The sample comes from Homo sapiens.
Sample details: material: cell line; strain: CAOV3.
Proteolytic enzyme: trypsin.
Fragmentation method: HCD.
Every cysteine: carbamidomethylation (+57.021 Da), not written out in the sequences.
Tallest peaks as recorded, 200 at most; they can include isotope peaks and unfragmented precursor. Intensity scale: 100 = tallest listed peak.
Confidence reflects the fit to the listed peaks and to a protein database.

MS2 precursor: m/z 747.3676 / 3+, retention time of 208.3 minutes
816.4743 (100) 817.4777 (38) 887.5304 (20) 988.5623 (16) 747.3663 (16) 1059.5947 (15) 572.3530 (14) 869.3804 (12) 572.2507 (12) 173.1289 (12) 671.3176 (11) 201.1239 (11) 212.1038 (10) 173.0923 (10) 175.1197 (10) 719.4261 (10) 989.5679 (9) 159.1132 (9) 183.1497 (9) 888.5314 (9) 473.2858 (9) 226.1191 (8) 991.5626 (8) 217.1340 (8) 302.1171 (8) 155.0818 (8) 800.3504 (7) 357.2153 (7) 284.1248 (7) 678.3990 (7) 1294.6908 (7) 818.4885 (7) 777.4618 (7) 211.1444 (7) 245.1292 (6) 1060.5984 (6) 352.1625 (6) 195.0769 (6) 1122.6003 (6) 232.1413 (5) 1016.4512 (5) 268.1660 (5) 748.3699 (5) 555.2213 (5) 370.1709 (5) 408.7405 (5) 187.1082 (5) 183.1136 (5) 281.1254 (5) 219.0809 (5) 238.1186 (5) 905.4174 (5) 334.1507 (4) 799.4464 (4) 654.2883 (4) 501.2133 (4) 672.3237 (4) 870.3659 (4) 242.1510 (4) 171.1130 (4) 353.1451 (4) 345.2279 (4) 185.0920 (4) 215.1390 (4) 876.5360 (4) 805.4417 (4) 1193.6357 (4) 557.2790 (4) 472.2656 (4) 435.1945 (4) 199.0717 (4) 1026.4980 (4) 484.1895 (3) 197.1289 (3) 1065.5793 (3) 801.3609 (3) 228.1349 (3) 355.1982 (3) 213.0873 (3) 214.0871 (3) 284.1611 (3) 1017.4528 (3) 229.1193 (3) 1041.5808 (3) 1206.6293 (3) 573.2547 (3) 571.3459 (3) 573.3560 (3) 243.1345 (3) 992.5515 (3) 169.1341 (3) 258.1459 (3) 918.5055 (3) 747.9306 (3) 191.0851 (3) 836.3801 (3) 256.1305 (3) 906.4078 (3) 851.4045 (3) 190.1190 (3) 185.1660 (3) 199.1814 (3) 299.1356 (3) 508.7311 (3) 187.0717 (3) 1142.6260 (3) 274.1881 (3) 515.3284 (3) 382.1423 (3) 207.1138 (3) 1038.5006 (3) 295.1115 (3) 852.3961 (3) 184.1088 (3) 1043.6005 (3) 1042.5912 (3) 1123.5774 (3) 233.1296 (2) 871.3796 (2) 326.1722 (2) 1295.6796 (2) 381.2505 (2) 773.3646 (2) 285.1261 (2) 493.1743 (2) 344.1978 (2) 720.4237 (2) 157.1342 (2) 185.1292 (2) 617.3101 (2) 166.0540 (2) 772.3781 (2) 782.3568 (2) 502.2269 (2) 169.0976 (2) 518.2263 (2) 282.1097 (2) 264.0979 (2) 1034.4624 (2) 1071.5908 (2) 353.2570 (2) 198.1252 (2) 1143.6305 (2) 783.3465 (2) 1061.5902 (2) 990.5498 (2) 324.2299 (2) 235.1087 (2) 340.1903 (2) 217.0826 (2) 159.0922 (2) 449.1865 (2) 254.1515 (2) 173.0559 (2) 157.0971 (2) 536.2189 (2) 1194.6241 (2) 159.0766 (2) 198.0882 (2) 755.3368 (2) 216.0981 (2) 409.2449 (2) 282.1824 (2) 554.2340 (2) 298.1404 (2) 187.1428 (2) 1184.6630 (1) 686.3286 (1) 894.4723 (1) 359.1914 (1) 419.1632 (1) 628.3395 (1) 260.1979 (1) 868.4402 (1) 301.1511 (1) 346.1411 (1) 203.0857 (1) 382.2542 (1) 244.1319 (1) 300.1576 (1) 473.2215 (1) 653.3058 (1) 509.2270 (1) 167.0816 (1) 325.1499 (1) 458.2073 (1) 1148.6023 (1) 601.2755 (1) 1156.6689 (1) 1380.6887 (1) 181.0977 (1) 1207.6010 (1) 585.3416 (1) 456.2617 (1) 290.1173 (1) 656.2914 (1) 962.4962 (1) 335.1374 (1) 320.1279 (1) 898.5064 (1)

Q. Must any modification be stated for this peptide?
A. Yes, this peptide has oxidation on M11.

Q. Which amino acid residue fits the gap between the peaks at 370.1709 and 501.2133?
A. The peaks are 131.0424 apart, matching methionine (M) with residue mass 131.0405.

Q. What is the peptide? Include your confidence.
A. NPSAMAVESFM(ox)ATAPFVQIGR (firm)

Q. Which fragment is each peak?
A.
- int. AT-H2O, 155.0818
- int. PS-CO, 157.0971
- int. SA, 159.0766
- int. PS-H2O, 167.0816
- int. AP, 169.0976
- int. AV, 171.1130
- int. AT, 173.0923
- y1, 175.1197
- a2, 184.1088
- int. PS, 185.0920
- int. M(ox)A-CO, 191.0851
- b2-NH3, 195.0769
- int. ES-H2O, 199.0717
- int. VE-CO, 201.1239
- int. AM, 203.0857
- int. SF-CO, 207.1138
- b2, 212.1038
- int. ES, 217.0826
- int. PF-CO, 217.1340
- int. M(ox)A, 219.0809
- int. ATA-H2O, 226.1191
- int. VQ, 228.1349
- int. VE, 229.1193
- y2, 232.1413
- int. SF, 235.1087
- int. PSA-H2O, 238.1186
- int. QI, 242.1510
- int. ATA, 244.1319
- int. PF, 245.1292
- int. PSA, 256.1305
- b3-H2O, 281.1254
- b3-NH3, 282.1097
- int. SAM, 290.1173
- int. FM(ox), 295.1115
- b3, 299.1356
- int. AVE, 300.1576
- int. M(ox)AT-H2O, 302.1171
- int. M(ox)AT, 320.1279
- int. PFV, 344.1978
- y3, 345.2279
- b4-H2O, 352.1625
- b4-NH3, 353.1451
- b4, 370.1709
- int. SFM(ox), 382.1423
- y7^2, 408.7405
- y7^2 M+1, 409.2449
- y4-NH3, 456.2617
- int. PSAMA, 458.2073
- a5, 473.2215
- y4, 473.2858
- b5-NH3, 484.1895
- b5, 501.2133
- b6-H2O, 554.2340
- b6-NH3, 555.2213
- int. PSAMAV, 557.2790
- b6, 572.2507
- y5, 572.3530
- b6 M+1, 573.2547
- y5 M+1, 573.3560
- int. PFVQI, 585.3416
- b7-H2O, 653.3058
- b7-NH3, 654.2883
- b7, 671.3176
- b7 M+1, 672.3237
- y6, 719.4261
- y6 M+1, 720.4237
- parent^3, 747.3663
- b8-H2O, 782.3568
- b8-NH3, 783.3465
- y7-NH3, 799.4464
- y7, 816.4743
- y7 M+1, 817.4777
- y7 M+2, 818.4885
- b9-H2O, 869.3804
- b9-NH3, 870.3659
- y9, 988.5623
- y9 M+1, 989.5679
- b10-H2O, 1016.4512
- b10-H2O M+1, 1017.4528
- b10, 1034.4624
- y10-H2O, 1041.5808
- y10-H2O M+1, 1042.5912
- y10-H2O M+2, 1043.6005
- y10, 1059.5947
- y10 M+1, 1060.5984
- y11, 1206.6293

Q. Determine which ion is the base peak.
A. At m/z 816.4743 the ion is y7, which denotes the last 7 residues (PFVQIGR), charge 1+.

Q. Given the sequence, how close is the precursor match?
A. A theoretical m/z of 747.3661 puts the error at +2.0 ppm.

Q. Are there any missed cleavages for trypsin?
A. Missed sites: 0.